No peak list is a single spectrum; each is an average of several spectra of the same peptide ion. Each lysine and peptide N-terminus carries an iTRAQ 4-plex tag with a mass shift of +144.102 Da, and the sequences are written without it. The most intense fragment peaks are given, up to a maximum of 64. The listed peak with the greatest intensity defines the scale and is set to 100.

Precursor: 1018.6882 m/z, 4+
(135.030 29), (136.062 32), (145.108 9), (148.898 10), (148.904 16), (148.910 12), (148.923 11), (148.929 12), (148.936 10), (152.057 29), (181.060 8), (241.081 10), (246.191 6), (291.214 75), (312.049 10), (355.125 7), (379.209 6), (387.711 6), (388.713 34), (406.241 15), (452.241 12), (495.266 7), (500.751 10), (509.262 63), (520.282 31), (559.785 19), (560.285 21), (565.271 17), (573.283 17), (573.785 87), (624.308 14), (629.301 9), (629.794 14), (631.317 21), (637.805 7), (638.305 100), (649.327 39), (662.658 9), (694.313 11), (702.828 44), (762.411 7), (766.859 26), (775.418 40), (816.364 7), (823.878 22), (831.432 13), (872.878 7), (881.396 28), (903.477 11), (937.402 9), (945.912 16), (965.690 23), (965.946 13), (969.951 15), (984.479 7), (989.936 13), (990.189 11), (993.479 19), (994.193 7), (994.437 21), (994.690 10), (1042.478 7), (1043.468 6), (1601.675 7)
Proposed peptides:
  EKNDQNEEEQNDEPTNKNS(ph)EEES(ph)IENDK 70%
  EKNDQNEEEQNDEPT(ph)NKNSEEES(ph)IENDK 25%
The doubt is over which residue is modified.
Fragment assignments, taking the likeliest candidate:
ion	m/z
b8²⁺	638.305
b7²⁺	573.785
y1	291.214
b6²⁺	509.262
b9²⁺	702.828
b4	775.418
y4	649.327
y3	520.282
b12²⁺	881.396
b10²⁺	766.859
b11²⁺	823.878
b14²⁺	994.437
y4-H2O	631.317
b7-NH3²⁺	565.271
b13²⁺	945.912
y2	406.241
b8-NH3²⁺	629.794
y6-H3PO4	831.432
b5²⁺	452.241
b9-NH3²⁺	694.313
b5	903.477
b6-NH3²⁺	500.751
tag ion	145.108
b13-NH3²⁺	937.402
b8-H2O²⁺	629.301
b12-NH3²⁺	872.878
precursor-H3PO4⁴⁺	994.193
y5	762.411
y15-H3PO4²⁺	1042.478
b4-H2O²⁺	379.209

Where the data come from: The sample under study is from Plasmodium falciparum. Dissociation method: HCD.